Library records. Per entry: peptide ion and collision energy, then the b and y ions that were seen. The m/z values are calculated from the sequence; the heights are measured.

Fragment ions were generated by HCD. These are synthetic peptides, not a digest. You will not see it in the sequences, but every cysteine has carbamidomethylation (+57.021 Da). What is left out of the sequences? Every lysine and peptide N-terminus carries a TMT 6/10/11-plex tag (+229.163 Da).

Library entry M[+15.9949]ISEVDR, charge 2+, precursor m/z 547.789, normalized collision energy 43
175.119  100 [y1]
389.214  20 [y3]
718.373  13 [y6]
605.289  10 [y5]
518.257  7 [y4]
706.364  6 [b4]
377.206  5 [b1]
290.146  3 [y2]
490.290  3 [b2]
577.322  2 [b3]
920.460  1 [b6]

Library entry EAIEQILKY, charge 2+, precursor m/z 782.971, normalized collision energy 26
692.434  100 [b8^2+]
1022.608  28 [y6]
652.423  26 [y3]
913.519  25 [b6]
672.377  22 [b4]
800.435  22 [b5]
1206.729  22 [y8]
359.213  21 [b1]
539.339  21 [y2]
543.334  21 [b3]
430.250  18 [b2]
765.507  18 [y4]
893.566  18 [y5]
1026.603  16 [b7]
1135.692  10 [y7]

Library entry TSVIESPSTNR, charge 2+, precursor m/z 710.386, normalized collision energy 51
418.250  100 [b2]
517.318  98 [b3]
175.119  65 [y1]
331.218  45 [b1]
630.402  43 [b4]
759.445  27 [b5]
661.326  15 [y6]
574.294  13 [y5]
289.162  11 [y2]
846.477  6 [b6]
390.210  4 [y3]
477.242  3 [y4]
790.369  3 [y7]
903.453  2 [y8]
1002.521  1 [y9]

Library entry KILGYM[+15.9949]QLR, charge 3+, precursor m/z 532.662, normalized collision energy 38
517.344  100 [b5^2+]
175.119  98 [y1]
294.218  78 [b1^2+]
350.760  69 [b2^2+]
435.812  64 [b4^2+]
407.302  59 [b3^2+]
590.862  16 [b6^2+]
288.203  12 [y2]
416.262  12 [y3]
587.428  9 [b1]
654.891  8 [b7^2+]
783.382  4 [y6]
700.512  3 [b2]
711.433  2 [b8^2+]
870.618  2 [b4]
896.466  2 [y7]
1009.550  2 [y8]
1033.681  2 [b5]
563.297  1 [y4]
813.596  1 [b3]

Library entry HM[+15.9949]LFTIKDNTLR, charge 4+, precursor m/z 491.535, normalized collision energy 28
595.359  100 [y8^2+]
668.893  69 [y9^2+]
257.636  48 [b2^2+]
314.178  39 [b3^2+]
488.293  31 [y6^2+]
544.835  29 [y7^2+]
367.229  27 [b1]
725.435  17 [y10^2+]
514.265  15 [b2]
627.349  9 [b3]
387.712  8 [b4^2+]
503.294  8 [y4]
175.119  7 [y1]
184.118  5 [b1^2+]
618.321  5 [y5]
438.236  4 [b5^2+]
449.274  4 [b7^3+]
532.971  4 [y11^3+]
389.251  1 [y3]
446.264  1 [y9^3+]
774.417  1 [b4]

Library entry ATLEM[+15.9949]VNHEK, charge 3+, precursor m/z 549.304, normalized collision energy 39
505.318  100 [y2]
376.276  79 [y1]
321.692  67 [y3^2+]
644.382  67 [b4]
642.377  40 [y3]
515.339  39 [b3]
378.714  26 [y4^2+]
402.255  21 [b2]
756.420  21 [y4]
791.417  18 [b5]
301.207  10 [b1]
428.248  6 [y5^2+]
1004.528  5 [b7]
571.297  4 [b8^2+]
501.766  3 [y6^2+]
855.489  3 [y5]
890.485  3 [b6]
635.819  2 [b9^2+]
673.353  1 [y9^2+]

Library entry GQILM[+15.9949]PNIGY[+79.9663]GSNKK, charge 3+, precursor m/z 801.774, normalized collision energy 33
808.434  100 [y10^2+]
788.454  61 [b5]
641.418  56 [b4]
528.334  38 [b3]
646.344  36 [y7^2+]
376.276  34 [y1]
415.250  29 [b2]
702.886  27 [y8^2+]
496.319  20 [y5^2+]
1291.681  15 [y7]
287.192  12 [b1]
991.630  11 [y5]
367.270  10 [y2^2+]
424.292  9 [y3^2+]
467.808  9 [y4^2+]
759.908  8 [y9^2+]
617.833  7 [y6^2+]
999.549  7 [b7]
1014.523  7 [b14^2+]
1615.861  7 [y10]
881.952  6 [y11^2+]
938.494  6 [y12^2+]
995.036  6 [y13^2+]
1112.634  5 [b8]

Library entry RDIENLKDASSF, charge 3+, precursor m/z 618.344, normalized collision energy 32
721.922  100 [b8^2+]
251.153  76 [b2^2+]
166.086  65 [y1]
253.118  59 [y2]
757.441  59 [b9^2+]
800.957  53 [b10^2+]
372.216  41 [b4^2+]
664.409  29 [b7^2+]
429.238  24 [b5^2+]
844.473  24 [b11^2+]
883.472  24 [y6]
1110.599  24 [y8]
1352.726  24 [y10]
501.298  18 [b2]
743.425  18 [b4]
485.780  12 [b6^2+]
857.468  12 [b5]
996.556  12 [y7]
307.695  6 [b3^2+]
340.150  6 [y3]
386.271  6 [b1]

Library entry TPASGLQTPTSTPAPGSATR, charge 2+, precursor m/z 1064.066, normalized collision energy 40
331.218  100 [b1]
1142.580  87 [y12]
756.400  68 [y8]
1796.914  43 [y19]
588.310  42 [y6]
884.504  36 [b7]
643.361  33 [b5]
175.119  26 [y1]
985.552  24 [b8]
1243.628  23 [y13]
499.308  21 [b3]
1371.686  19 [y14]
586.340  18 [b4]
857.448  14 [y9]
944.480  14 [y10]
1541.792  13 [y16]
1628.824  12 [y17]
1045.527  9 [y11]
1484.770  7 [y15]
276.167  5 [y2]
347.204  5 [y3]
434.236  5 [y4]
659.347  5 [y7]
1699.861  5 [y18]
491.257  4 [y5]
1183.652  3 [b10]
1270.684  3 [b11]
1953.013  3 [b19]
1539.822  2 [b14]
428.271  1 [b2]
898.961  1 [y19^2+]

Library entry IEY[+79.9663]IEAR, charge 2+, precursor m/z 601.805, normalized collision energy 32
246.156  100 [y2]
957.453  60 [b5]
175.119  48 [y1]
828.411  20 [b4]
343.254  18 [b1]
715.327  18 [b3]
1028.490  16 [b6]
472.297  14 [b2]
860.355  12 [y6]
731.312  7 [y5]
375.199  3 [y3]
488.283  2 [y4]

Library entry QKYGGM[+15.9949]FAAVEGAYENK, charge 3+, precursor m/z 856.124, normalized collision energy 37
679.371  100 [b8^2+]
910.483  98 [y6]
714.889  96 [b9^2+]
490.319  82 [y2]
782.425  70 [y4]
1039.526  62 [y7]
619.361  58 [y3]
643.852  58 [b7^2+]
376.276  56 [y1]
570.318  44 [b6^2+]
853.462  36 [y5]
764.423  30 [b10^2+]
1209.631  30 [y9]
496.800  26 [b5^2+]
1138.594  22 [y8]
358.229  20 [b1]
439.779  14 [b3^2+]
857.455  12 [b12^2+]
878.550  12 [b3]
468.289  10 [b4^2+]
828.945  10 [b11^2+]
992.593  8 [b5]
120.081  6 [imm F]

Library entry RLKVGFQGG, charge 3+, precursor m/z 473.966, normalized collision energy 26
644.419  100 [b7^2+]
580.389  86 [b6^2+]
133.061  59 [y2]
478.344  23 [b4^2+]
261.119  18 [y3]
506.855  18 [b5^2+]
193.639  14 [b1^2+]
499.355  14 [b2]
428.810  9 [b3^2+]
672.929  7 [b8^2+]
921.536  7 [y7]